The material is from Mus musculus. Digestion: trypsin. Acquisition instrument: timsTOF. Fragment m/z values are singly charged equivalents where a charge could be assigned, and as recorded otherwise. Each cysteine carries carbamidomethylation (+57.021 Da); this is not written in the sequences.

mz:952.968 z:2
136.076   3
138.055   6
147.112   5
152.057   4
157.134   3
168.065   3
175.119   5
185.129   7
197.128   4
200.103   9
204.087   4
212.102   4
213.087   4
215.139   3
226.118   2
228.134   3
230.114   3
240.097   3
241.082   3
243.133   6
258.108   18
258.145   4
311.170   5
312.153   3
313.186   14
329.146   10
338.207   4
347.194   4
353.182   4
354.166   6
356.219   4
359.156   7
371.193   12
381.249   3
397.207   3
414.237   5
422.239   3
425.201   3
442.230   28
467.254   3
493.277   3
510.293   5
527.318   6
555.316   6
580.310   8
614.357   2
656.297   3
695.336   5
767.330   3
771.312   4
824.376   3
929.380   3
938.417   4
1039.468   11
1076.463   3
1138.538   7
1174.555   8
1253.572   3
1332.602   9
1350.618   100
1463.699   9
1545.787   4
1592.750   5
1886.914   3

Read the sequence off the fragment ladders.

For the precursor at m/z 952.968 in charge state 2+, the neutral mass is 1903.921 Da.

Here is the y series, read from the C-terminus and starting from water plus a proton (19.018):
y1 147.112: +128.094 = K
y3 422.239: +275.127 = a gap that fits F + Q, or K + M(+15.99) (order open)
y4 493.277: +71.038 = A
y5 580.310: +87.033 = S
y6 695.336: +115.026 = D
y7 824.376: +129.040 = E
y8 938.417: +114.041 = N
y9 1039.468: +101.051 = T
y10 1138.538: +99.070 = V
y11 1253.572: +115.034 = D
y12 1350.618: +97.046 = P
y13 1463.699: +113.081 = L/I
y14 1592.750: +129.051 = E
Going from the last y ion to the whole peptide (MH+): 312.18 = a gap of unknown composition

b series | from N-terminus | start H+ (1.007):
b2 185.129: +184.122 = a gap that fits A + L/I (order open)
b3 313.186: +128.057 = Q
b4 442.230: +129.044 = E
b5 555.316: +113.086 = L/I

Together the steps give [184.122]QELPDVTNEDSA[275.127]K, with each open stretch written as its mass. I and L are not distinguished.

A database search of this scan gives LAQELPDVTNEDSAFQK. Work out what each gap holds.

- LA: calculated 184.121, observed 184.122
- FQ: calculated 275.127, observed 275.127
The peptide's calculated mass is 1903.916 Da.

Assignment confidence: very strong
Fragment matches: y1 = 147.112, y3 = 422.239, y4 = 493.277, y5 = 580.310, y6 = 695.336, y7 = 824.376, y8 = 938.417, y9 = 1039.468, y10 = 1138.538, y11 = 1253.572, y12 = 1350.618, y13 = 1463.699, y14 = 1592.750, b2 = 185.129, b3 = 313.186, b4 = 442.230, b5 = 555.316, y2-NH3 = 258.145, y12-H2O = 1332.602, b4-NH3 = 425.201, a2 = 157.134, a4 = 414.237, a5 = 527.318, int(AQ) = 200.103, int(PD) = 213.087, int(EL-CO) = 215.139, int(QE-CO) = 230.114, int(QE-H2O) = 240.097, int(EL) = 243.133, int(QE) = 258.108, int(PDV) = 312.153, int(AQE) = 329.146, int(QEL-H2O) = 353.182, int(QEL) = 371.193